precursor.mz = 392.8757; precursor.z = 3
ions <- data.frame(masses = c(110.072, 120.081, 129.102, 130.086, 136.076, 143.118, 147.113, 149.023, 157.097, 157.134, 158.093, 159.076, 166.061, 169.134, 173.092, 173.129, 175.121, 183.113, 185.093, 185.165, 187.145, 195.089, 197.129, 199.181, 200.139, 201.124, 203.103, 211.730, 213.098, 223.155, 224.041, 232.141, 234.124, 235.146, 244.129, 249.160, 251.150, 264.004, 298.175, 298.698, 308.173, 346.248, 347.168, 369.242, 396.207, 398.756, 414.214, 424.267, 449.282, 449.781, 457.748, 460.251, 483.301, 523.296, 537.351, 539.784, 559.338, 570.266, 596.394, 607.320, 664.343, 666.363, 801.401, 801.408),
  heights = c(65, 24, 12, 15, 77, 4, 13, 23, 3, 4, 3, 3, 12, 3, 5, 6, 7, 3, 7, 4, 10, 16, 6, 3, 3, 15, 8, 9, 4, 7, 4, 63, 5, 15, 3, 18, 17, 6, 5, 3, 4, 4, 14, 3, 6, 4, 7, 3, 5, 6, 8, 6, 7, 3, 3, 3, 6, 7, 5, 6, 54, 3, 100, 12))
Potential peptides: {"VYIHGFLDGR": "99%"}
Molecular formula: C55H81N15O14
Explained intensity: 63%
Backbone bonds with an ion: 8 of 9
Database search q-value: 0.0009
Species: Bacillus subtilis
Explained peaks: y(1) +R (175.121) | y(2) +G (232.141) | y(3) +D (347.168) | y(4) +L (460.251) | y(5) +F (607.320) | y(6) +G (664.343) | y(7) +H (801.401) | y(8)++ +I (457.748) | y(1)-NH3 (158.093) | a(2) (235.146) | HG internal (195.089) | IH-CO internal (223.155) | IH internal (251.150) | IHG internal (308.173) | YIH internal (414.214) | Imm-H (110.072) | Imm-F (120.081) | Imm-Y (136.076)

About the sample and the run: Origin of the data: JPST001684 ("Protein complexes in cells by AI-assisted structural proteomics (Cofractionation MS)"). Sample species: Bacillus subtilis subsp. subtilis str. 168. The sample: strain: 168. Protease: trypsin. Acquisition was done on Q Exactive.